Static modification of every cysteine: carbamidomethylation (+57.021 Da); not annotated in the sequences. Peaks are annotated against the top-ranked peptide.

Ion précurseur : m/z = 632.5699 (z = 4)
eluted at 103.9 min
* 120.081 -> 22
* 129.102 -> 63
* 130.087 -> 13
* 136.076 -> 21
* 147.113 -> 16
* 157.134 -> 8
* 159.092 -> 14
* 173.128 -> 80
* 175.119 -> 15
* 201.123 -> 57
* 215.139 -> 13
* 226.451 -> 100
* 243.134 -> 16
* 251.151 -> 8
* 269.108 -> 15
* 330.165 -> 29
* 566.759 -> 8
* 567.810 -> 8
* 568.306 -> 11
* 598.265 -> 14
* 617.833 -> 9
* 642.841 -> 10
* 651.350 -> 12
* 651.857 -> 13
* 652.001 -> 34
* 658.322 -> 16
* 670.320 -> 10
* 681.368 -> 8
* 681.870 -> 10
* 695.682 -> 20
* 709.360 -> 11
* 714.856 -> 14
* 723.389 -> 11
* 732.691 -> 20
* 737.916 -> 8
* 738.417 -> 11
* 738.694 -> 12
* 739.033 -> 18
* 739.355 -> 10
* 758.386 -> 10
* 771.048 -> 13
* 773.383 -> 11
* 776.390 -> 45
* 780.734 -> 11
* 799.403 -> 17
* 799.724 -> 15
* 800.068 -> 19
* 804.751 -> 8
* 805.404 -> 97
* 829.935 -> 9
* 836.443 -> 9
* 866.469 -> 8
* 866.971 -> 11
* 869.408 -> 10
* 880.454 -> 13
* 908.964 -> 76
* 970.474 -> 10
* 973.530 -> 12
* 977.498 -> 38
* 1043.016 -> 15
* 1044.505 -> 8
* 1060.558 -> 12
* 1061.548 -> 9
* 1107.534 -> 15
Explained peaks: y1 at 147.113; y5 at 723.389; y7 at 973.530; y8 at 1060.558; y10++ at 651.350; y12++ at 773.383; y13++ at 829.935; y14++ at 880.454; y15++ at 908.964; y16++ at 977.498; y16+++ at 652.001; y17++ at 1043.016; y17+++ at 695.682; y18++ at 1107.534; y18+++ at 738.694; y19+++ at 776.390; y20+++ at 805.404; b2 at 201.123; b8 at 869.408; y1-H2O at 129.102; y1-NH3 at 130.087; y10-NH3++ at 642.841; a2 at 173.128; internal TL at 215.139; internal IE at 243.134; internal HL at 251.151; internal MH at 269.108; internal SIE at 330.165; Imm-Y at 136.076; y10++ isotope at 651.857; y18+++ isotope at 739.033
Candidate peptides:
#1 ISIEMHGTLEDQLSHLRQYEK (prob. 99%)
PTMs: none | Formula: C109H175N31O36S | Theoretical neutral mass: 2526.2537 Da | Backbone bonds with an ion: 14 of 20 | Protein match: Alpha-actinin-1 (ACTN1, P12814) | Protein's organism: Homo sapiens

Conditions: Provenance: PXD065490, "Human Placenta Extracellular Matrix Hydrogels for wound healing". The biological material was derived from Homo sapiens. Digestion enzyme: trypsin. Instrument: Orbitrap Exploris 480.